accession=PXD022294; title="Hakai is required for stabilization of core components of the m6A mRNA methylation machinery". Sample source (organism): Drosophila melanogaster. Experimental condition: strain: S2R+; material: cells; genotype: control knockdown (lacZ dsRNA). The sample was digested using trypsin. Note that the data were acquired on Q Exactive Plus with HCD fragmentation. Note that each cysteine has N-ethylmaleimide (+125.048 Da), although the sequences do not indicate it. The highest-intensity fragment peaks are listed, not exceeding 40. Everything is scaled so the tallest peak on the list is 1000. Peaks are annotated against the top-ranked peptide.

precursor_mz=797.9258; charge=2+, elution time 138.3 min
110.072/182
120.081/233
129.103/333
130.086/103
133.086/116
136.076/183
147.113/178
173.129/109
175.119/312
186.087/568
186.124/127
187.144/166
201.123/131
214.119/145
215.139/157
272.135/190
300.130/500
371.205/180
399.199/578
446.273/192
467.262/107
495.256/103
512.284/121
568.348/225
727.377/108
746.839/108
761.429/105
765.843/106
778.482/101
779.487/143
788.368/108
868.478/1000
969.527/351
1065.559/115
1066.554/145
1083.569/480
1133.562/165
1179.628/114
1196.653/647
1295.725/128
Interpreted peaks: 147.113 is y1 +K | 868.478 is y8 | 969.527 is y9 +T | 1083.569 is y10 +N | 1196.653 is y11 +L | 1295.725 is y12 +V | 186.087 is b2 +NA | 300.130 is b3 +N | 399.199 is b4 +V | 512.284 is b5 +L | 727.377 is b7 +NT | 129.103 is y1-H2O | 130.086 is y1-NH3 | 201.123 is y2-NH3 | 1065.559 is y10-H2O | 1179.628 is y11-NH3 | 495.256 is b5-NH3 | 272.135 is a3 | 371.205 is a4 | 186.124 is internal NV-CO | 214.119 is internal NV | 1066.554 is y10-H2O 13C
Peptide call: NANVLNTPPVDELAK
Posterior probability: 99%
Calculated monoisotopic mass: 1593.8362 Da
Error: +0.5 ppm
Protein: Glutamate synthase [NADH] (Glts, M9NFH8)
Measured neutral mass: 1593.837 Da
Order taken from the database: N1-A2, P8-A14